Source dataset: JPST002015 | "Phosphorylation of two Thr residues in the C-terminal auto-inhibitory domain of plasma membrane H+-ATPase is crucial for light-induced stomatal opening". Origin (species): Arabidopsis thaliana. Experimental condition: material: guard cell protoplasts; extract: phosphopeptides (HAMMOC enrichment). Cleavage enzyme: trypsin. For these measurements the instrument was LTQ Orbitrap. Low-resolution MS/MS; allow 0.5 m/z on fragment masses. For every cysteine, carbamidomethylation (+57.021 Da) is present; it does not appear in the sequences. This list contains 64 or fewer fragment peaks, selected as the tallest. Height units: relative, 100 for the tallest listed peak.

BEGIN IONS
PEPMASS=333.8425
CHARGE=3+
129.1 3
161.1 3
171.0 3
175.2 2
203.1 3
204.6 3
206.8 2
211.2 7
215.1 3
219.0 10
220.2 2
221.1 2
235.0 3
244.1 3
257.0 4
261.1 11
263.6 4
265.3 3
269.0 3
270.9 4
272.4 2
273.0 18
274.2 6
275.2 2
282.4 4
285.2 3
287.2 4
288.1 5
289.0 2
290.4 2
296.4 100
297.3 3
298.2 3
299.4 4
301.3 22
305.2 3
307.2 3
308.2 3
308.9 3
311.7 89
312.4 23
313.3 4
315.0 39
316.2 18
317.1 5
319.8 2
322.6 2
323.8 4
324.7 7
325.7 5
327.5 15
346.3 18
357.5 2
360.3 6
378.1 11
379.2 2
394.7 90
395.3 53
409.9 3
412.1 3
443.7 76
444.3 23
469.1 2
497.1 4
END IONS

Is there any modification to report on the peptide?
Yes. To report: phosphorylation on S3.

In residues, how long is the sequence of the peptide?
8 residues.

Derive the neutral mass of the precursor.
Mass (neutral) 998.506 Da, computed as (m/z − 1.00728) × 3.

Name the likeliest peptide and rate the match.
LPS(ph)PPPRR
Match probability: 0.98

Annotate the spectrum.
m/z 175.2: y1
m/z 211.2: b2
m/z 296.4: y7+++
m/z 301.3: prec-H3PO4+++
m/z 311.7: y5++
m/z 346.3: y6-H3PO4++
m/z 378.1: b3
m/z 379.2: b3 isotope
m/z 395.3: y6++
m/z 443.7: y7++

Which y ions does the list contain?
y1, y5, y6 and y7.

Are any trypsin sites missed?
Missed cleavages: 1; C-terminal to R7.

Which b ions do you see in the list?
b2 and b3.

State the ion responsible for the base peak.
m/z 296.4 = y7+++; the last 7 residues (PSPPPRR), charge 3+.